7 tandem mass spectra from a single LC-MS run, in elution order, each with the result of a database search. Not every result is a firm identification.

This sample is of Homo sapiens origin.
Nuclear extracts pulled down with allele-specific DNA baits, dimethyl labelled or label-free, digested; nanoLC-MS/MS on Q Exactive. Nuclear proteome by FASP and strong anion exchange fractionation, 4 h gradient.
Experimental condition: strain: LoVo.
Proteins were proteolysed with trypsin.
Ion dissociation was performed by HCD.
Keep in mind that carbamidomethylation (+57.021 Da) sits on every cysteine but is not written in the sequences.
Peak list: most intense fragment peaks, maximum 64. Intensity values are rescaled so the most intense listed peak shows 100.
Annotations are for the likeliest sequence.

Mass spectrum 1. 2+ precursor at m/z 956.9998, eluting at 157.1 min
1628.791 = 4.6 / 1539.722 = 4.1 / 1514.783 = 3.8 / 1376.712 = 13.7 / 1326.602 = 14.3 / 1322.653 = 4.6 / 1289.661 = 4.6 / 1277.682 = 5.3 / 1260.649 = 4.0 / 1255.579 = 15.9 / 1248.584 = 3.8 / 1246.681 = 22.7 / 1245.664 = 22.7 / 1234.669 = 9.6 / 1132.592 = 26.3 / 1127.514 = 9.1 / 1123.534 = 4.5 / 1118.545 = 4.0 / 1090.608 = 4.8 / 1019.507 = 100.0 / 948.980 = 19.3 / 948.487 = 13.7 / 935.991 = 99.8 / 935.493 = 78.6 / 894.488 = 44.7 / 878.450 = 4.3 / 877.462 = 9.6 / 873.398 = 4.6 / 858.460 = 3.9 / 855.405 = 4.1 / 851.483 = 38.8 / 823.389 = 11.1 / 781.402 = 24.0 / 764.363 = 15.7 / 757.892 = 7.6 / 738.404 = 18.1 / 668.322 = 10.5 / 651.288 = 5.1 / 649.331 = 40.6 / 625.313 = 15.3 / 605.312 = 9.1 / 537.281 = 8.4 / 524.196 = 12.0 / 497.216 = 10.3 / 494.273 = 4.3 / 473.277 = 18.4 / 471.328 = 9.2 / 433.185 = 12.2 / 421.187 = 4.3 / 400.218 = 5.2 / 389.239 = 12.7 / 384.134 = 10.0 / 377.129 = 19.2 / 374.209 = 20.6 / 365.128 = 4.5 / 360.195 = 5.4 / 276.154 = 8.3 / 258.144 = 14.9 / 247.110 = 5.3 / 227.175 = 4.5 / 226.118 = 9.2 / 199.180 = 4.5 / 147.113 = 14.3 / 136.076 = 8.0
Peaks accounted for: 147.113 y1 +K; 276.154 y2 +E; 389.239 y3 +L; 605.312 y5 +SE; 823.389 y7 +SM; 1019.507 y9 +PV; 1132.592 y10 +I; 1245.664 y11 +L; 1376.712 y12 +M; 1628.791 y14 +DH; 400.218 b3 +[+43.0058]-LKD; 537.281 b4 +H; 668.322 b5 +M; 781.402 b6 +L; 894.488 b7 +I; 1090.608 b9 +PV; 258.144 y2-H2O; 651.288 b5-NH3; 764.363 b6-NH3; 877.462 b7-NH3; 948.487 p-NH3^2+; 384.134 int(DHM); 497.216 int(DHML); 948.980 p-NH3^2+ isotope
Leading candidate: [+43.0058]-LKDHMLIPVSMSELEK
Estimated confidence: 99%
Mods: carbamylation on the N-terminus
Calculated monoisotopic mass: 1911.9798 Da
Share of listed intensity explained: 42%
Cleavages seen: 11 of 15
Order not fixed by the main ion series: L1-K2, P8-V9, S10-M11, S12-E13

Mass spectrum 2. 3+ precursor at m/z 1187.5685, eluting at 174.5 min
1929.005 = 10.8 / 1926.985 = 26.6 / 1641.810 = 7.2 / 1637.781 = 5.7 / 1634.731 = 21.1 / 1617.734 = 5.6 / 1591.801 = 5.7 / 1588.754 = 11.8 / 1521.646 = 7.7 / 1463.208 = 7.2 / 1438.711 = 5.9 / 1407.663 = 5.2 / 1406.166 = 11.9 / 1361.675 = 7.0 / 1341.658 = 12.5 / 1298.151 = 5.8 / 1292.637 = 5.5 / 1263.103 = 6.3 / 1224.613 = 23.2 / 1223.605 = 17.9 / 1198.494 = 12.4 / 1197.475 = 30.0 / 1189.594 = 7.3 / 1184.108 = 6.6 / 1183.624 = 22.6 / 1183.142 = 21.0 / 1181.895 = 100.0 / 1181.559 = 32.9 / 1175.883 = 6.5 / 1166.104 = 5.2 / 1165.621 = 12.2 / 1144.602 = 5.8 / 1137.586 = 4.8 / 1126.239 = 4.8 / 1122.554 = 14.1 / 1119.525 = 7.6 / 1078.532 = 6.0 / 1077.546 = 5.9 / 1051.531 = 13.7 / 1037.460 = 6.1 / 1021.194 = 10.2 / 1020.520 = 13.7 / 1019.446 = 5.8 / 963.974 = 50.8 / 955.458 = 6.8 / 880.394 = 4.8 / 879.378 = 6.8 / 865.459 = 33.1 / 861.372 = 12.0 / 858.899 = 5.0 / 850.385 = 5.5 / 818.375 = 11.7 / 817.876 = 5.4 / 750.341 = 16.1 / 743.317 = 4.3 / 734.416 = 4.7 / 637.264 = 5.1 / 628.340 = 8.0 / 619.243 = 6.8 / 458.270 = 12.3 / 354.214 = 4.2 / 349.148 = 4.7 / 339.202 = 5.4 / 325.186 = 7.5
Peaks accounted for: 458.270 y4; 734.416 y6 +YL; 865.459 y7 +M; 1051.531 y9 +AD; 1122.554 y10 +A; 1223.605 y11 +T; 1588.754 y14 +NNH; 858.899 y15^2+ +Q; 1926.985 y17 +PL; 963.974 y17^2+; 1020.520 y18^2+ +L; 1077.546 y19^2+ +N; 1298.151 y23^2+; 1341.658 y24^2+ +S; 1406.166 y25^2+ +E; 637.264 b6; 750.341 b7 +L; 879.378 b8 +E; 1037.460 b10 +SA; 1197.475 b11 +C; 1521.646 b14 +PLN; 1634.731 b15 +L; 817.876 b15^2+; 354.214 y3-NH3; 850.385 y15-NH3^2+; 955.458 y17-NH3^2+; 619.243 b6-H2O; 861.372 b8-H2O; 1019.446 b10-H2O; 1617.734 b15-NH3; 1181.559 p-H2O^3+; 1181.895 p-NH3^3+; 325.186 int(PLN); 339.202 int(PLQ); 1224.613 y11 isotope
Leading candidate: EGPTDHLESACPLNLPLQNNHTAADMYLSPVR
Estimated confidence: 99%
Mods: only the fixed ones
Calculated monoisotopic mass: 3559.6824 Da
Share of listed intensity explained: 70%
Cleavages seen: 17 of 31
Order not fixed by the main ion series: E1-H6, P12-L13, P16-L17, N19-H21, A24-D25, Y27-L28, S29-R32

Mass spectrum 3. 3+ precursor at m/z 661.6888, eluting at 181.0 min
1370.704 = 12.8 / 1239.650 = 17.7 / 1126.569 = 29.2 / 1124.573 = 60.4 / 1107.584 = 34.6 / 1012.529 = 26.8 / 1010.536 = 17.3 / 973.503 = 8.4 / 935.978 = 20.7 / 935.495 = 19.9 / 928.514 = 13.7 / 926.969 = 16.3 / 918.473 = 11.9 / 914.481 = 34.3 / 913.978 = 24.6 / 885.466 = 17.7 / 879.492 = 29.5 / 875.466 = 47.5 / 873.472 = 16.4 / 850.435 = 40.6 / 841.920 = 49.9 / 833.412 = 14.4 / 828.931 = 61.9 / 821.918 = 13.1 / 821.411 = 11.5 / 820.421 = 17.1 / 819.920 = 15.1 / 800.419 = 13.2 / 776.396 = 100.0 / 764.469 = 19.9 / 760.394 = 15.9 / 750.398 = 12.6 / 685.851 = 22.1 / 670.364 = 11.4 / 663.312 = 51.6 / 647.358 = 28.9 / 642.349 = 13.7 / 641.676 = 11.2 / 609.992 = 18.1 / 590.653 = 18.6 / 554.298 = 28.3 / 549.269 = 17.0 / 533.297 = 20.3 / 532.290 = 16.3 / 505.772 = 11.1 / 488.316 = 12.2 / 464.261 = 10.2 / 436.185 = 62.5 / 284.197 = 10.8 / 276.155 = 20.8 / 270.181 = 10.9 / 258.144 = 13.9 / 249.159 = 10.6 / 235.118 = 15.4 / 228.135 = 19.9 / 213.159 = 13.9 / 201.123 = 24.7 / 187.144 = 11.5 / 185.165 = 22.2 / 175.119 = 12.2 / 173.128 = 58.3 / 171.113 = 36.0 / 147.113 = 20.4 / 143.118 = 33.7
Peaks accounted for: 147.113 y1 +K; 276.155 y2 +E; 436.185 y3 +C; 549.269 y4 +I; 663.312 y5 +N; 776.396 y6 +L; 875.466 y7 +V; 1012.529 y8 +H; 1126.569 y9 +N; 1239.650 y10 +L; 685.851 y11^2+ +M; 800.419 y13^2+ +TK; 828.931 y14^2+ +G; 885.466 y15^2+ +I; 590.653 y15^3+; 913.978 y16^2+ +G; 258.144 y2-H2O; 819.920 y14-H2O^2+; 820.421 y14-NH3^2+; 228.135 int(GIG); 464.261 int(LNHV); 914.481 y16^2+ isotope
Leading candidate: [+43.0058]-LGIGTKMLNHVLNICEK
Estimated confidence: 80%
Other contenders: LGIGTK[+43.0058]MLNHVLNICEK, probability 15%
The doubt is over which residue is modified.

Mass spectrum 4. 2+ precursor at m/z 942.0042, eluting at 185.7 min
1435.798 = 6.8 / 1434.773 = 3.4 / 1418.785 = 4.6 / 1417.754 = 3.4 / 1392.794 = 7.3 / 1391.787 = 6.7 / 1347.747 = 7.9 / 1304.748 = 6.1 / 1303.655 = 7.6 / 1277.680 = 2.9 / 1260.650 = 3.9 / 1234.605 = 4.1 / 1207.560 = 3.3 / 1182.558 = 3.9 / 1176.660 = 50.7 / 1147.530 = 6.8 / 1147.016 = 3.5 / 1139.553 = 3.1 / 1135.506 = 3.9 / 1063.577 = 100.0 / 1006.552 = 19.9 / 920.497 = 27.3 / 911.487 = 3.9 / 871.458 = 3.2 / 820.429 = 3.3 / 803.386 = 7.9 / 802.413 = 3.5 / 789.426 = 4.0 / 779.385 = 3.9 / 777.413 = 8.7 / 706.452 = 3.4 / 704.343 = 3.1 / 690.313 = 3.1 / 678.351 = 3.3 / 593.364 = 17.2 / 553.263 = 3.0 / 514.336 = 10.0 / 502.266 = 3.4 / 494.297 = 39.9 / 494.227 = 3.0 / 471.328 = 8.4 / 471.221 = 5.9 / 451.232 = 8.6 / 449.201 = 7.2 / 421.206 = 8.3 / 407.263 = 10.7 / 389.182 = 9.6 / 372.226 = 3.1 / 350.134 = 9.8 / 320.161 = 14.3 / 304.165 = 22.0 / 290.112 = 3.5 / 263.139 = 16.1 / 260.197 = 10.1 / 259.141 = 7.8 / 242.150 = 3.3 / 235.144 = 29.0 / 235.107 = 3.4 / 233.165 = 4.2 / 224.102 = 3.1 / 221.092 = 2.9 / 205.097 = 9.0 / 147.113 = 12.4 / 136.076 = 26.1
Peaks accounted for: 147.113 y1 +K; 260.197 y2 +L; 407.263 y3 +F; 494.297 y4 +S; 593.364 y5 +V; 706.452 y6 +I; 1006.552 y9 +GNE; 1063.577 y10 +G; 1176.660 y11 +L; 1304.748 y12 +K; 1391.787 y13 +S; 789.426 y15^2+ +GE; 690.313 b6-NH3; 802.413 b7-H2O; 803.386 b7-NH3; 221.092 int(YG); 235.107 int(SF); 350.134 int(YGE); 136.076 Y immonium; 1392.794 y13 isotope
Leading candidate: [+43.0058]-VYGESKLGGNEIVSFLK
Estimated confidence: 85%
Other contenders: VYGESK[+43.0058]LGGNEIVSFLK, probability 15%
The doubt is over which residue is modified.
Mods: carbamylation on the N-terminus
Calculated monoisotopic mass: 1881.9836 Da
Share of listed intensity explained: 53%
Cleavages seen: 12 of 16
Order not fixed by the main ion series: V1-Y2, G3-E4, G9-E11

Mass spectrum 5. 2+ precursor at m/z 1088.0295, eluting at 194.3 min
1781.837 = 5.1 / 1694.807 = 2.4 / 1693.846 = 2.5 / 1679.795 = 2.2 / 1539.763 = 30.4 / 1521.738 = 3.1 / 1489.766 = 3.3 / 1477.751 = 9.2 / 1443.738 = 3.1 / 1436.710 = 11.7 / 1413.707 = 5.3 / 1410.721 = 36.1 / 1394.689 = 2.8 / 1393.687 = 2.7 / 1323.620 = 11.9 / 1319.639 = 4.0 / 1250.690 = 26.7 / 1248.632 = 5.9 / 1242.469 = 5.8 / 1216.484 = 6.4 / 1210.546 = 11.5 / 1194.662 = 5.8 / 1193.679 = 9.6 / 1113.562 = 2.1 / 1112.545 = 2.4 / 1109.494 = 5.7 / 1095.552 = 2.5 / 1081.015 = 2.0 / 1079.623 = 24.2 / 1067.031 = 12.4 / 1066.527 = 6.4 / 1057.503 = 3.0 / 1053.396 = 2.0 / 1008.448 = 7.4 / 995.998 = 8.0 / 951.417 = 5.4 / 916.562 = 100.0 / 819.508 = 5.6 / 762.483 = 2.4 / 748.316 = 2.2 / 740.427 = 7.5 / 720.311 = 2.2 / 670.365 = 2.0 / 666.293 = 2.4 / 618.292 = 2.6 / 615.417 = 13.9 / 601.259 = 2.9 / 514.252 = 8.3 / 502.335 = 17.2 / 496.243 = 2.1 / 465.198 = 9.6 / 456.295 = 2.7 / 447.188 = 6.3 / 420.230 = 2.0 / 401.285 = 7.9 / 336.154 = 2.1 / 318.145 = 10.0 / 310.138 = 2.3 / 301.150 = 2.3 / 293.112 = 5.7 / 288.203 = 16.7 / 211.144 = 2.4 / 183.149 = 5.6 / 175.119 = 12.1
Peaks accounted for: 175.119 y1 +R; 288.203 y2 +L; 401.285 y3 +I; 502.335 y4 +T; 615.417 y5 +L; 762.483 y6 +F; 819.508 y7 +G; 916.562 y8 +P; 1079.623 y9 +Y; 1250.690 y11 +GN; 1410.721 y12 +C; 1539.763 y13 +E; 336.154 b3 +ATY; 465.198 b4 +E; 1393.687 y12-NH3; 1521.738 y13-H2O; 1693.846 y14-NH3; 318.145 b3-H2O; 447.188 b4-H2O; 618.292 b5-H2O; 748.316 b6-NH3; 1242.469 b10-NH3; 293.112 int(YE); 301.150 int(EK[+43.0058]); 1394.689 y12-NH3 isotope
Leading candidate: ATYEK[+43.0058]ECGNYPGFLTILR
Estimated confidence: 98%
Mods: carbamylation on K5
Calculated monoisotopic mass: 2174.0466 Da
Share of listed intensity explained: 64%
Cleavages seen: 14 of 17
Order not fixed by the main ion series: A1-Y3, G8-N9
Likely also present: ILATGANVILTTGGIDDMCLK, 2+, precursor 1088.57. Ions: 420.230 y3; 666.293 y5; 740.427 b8; 1008.448 y9; 1109.494 y10; 1210.546 y11; 1323.620 y12; 1436.710 y13

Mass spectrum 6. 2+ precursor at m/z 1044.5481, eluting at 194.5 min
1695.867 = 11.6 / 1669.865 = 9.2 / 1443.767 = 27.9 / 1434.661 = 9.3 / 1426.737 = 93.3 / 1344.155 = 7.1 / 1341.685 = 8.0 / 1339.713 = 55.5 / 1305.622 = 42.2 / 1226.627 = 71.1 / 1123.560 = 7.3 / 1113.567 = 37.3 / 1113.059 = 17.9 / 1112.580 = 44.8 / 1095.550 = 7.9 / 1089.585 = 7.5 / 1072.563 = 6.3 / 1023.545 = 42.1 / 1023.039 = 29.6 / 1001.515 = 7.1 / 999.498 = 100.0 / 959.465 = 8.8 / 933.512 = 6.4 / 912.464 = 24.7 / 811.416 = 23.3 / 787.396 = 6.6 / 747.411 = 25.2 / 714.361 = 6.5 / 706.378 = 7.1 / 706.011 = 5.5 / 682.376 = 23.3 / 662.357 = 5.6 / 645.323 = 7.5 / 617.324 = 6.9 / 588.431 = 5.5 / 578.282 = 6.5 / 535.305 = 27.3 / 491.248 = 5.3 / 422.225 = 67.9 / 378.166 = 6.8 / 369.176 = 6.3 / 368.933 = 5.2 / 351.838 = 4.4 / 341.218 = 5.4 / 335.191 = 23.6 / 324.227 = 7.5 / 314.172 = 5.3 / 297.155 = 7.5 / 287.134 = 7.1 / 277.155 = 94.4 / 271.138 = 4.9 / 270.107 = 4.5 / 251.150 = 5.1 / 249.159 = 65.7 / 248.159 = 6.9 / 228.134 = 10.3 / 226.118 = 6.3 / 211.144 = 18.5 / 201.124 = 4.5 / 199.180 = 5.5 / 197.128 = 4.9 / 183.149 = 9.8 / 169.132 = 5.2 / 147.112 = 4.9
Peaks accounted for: 147.112 y1 +K; 248.159 y2 +T; 335.191 y3 +S; 422.225 y4 +S; 535.305 y5 +I; 682.376 y6 +F; 811.416 y7 +E; 912.464 y8 +T; 999.498 y9 +S; 1112.580 y10 +L; 1226.627 y11 +N; 1339.713 y12 +L; 1426.737 y13 +S; 277.155 b2 +LY; 491.248 b4 +VD; 662.357 b5 +K[+43.0058]; 1089.585 b9; 1095.550 y10-NH3; 645.323 b5-NH3; 959.465 b8-NH3; 1072.563 b9-NH3; 249.159 a2; 201.124 int(SL); 228.134 int(LN); 287.134 int(DK[+43.0058]); 341.218 int(LNL); 378.166 int(YVD)
Leading candidate: LYVDK[+43.0058]SLNLSTEFISSTK
Estimated confidence: 95%
Mods: carbamylation on K5
Calculated monoisotopic mass: 2087.0787 Da
Share of listed intensity explained: 65%
Cleavages seen: 15 of 17
Order not fixed by the main ion series: L1-Y2, V3-D4

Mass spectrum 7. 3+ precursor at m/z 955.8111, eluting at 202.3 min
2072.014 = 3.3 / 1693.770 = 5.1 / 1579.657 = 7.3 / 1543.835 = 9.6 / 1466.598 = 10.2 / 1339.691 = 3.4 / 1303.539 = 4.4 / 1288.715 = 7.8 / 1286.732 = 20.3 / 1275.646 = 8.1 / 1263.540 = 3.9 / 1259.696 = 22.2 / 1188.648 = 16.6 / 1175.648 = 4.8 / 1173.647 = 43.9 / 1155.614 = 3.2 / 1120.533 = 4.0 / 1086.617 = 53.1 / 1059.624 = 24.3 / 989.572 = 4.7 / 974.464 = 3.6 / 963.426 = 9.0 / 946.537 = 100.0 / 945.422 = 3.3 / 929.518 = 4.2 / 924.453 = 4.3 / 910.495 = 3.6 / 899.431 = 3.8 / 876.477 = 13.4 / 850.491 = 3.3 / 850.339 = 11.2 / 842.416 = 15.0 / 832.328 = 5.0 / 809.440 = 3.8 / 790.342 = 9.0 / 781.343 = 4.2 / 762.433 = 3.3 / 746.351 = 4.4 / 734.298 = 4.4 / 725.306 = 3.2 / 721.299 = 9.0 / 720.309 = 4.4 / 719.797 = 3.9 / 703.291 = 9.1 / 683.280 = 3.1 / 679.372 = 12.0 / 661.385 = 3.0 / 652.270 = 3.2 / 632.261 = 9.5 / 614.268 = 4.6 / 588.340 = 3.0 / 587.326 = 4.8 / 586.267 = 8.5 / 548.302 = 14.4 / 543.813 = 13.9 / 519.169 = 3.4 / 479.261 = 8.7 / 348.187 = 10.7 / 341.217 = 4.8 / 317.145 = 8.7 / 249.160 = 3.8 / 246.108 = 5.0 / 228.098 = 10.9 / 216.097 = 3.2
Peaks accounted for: 348.187 y3 +SNK; 548.302 y5 +SI; 661.385 y6 +L; 762.433 y7 +T; 876.477 y8 +N; 989.572 y9 +L; 1086.617 y10 +P; 543.813 y10^2+; 1173.647 y11 +S; 587.326 y11^2+; 1286.732 y12 +L; 246.108 b3 +TSG; 317.145 b4 +A; 1303.539 b13; 652.270 b13^2+; 1466.598 b14 +Y; 790.342 b15^2+ +L; 228.098 b3-H2O; 781.343 b15-H2O^2+; 216.097 int(SGA)
Leading candidate: TSGAPSSWHSSSMYLLSPLNTLSISNK
Estimated confidence: 99%
Mods: none
Calculated monoisotopic mass: 2864.4015 Da
Share of listed intensity explained: 38%
Cleavages seen: 13 of 26
Order not fixed by the main ion series: T1-G3, P5-M13, S23-I24, S25-K27